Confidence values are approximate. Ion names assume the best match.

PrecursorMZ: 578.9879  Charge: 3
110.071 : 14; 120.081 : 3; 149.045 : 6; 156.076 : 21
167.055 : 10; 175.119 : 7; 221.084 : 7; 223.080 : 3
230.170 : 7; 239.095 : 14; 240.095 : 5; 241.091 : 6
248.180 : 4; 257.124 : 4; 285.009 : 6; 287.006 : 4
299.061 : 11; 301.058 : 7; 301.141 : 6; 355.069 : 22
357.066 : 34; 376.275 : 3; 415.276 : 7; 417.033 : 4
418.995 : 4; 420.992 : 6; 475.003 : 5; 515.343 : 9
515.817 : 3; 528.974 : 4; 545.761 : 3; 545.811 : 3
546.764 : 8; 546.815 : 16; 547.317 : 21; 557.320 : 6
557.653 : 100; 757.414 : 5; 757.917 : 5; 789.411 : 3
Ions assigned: [(557.653, "precursor-CH4SO+++"), (175.119, "y1"), (415.276, "y5++"), (230.170, "intact tag")]
Best candidate: [TMT6plex]-M[Oxidation]EAEAEISK[TMT6plex]PR
Match confidence: 60%
Could also be: [TMT6plex]-ASGPGTNRNIYTVR (5%)
Different peptides fit this precursor.

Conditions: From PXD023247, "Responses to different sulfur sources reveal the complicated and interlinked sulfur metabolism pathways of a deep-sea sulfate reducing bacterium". Organism: Oceanidesulfovibrio marinus. The enzyme used for digestion was trypsin. MS2 spectra: HCD, acquired on Q Exactive Plus.